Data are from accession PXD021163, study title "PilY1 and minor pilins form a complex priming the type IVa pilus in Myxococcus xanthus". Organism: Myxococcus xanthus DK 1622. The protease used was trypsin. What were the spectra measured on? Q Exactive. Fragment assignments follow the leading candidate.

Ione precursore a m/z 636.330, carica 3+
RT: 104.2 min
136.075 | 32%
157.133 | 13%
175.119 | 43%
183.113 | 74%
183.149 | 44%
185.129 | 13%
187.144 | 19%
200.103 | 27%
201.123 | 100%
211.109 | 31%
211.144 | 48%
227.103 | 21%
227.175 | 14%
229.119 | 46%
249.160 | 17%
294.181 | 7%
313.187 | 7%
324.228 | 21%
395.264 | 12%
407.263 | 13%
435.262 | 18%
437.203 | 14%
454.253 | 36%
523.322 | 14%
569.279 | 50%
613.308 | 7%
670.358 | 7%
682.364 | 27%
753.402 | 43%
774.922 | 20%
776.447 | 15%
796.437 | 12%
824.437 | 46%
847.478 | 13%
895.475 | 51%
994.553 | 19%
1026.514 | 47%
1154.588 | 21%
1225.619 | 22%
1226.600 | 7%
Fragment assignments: 175.12 y1 +R | 454.25 y4 +AAH | 569.28 y5 +D | 682.36 y6 +L | 753.40 y7 +A | 824.44 y8 +A | 895.48 y9 +A | 1026.51 y10 +M | 1225.62 y12 +AQ | 613.31 y12 2+ | 774.92 y15 2+ +PLL | 229.12 b2 +EV | 211.11 b2-H2O | 437.20 b4-H2O | 201.12 a2 | 157.13 int(LA-CO) | 183.15 int(PL-CO) | 185.13 int(LA) | 200.10 int(AQ) | 211.14 int(PL) | 227.10 int(EP) | 227.18 int(LL) | 313.19 int(LAQ) | 324.23 int(PLL) | 395.26 int(PLLA) | 523.32 int(PLLAQ)
Top hit: EVEPLLAQMAAALDAAHR selected as M+1 (90%)
Mods: none | Elemental formula: C82H136N24O26S | Intensity explained: 75% | Source protein: Protein kinase domain protein (MXAN_2077, Q1DAL7) | Position in protein: 158-175 | Observed mass: 1905.968 Da (M+1 peak) | Stretches of unproven order: E1-V2, P4-L6, A7-Q8, A15-H17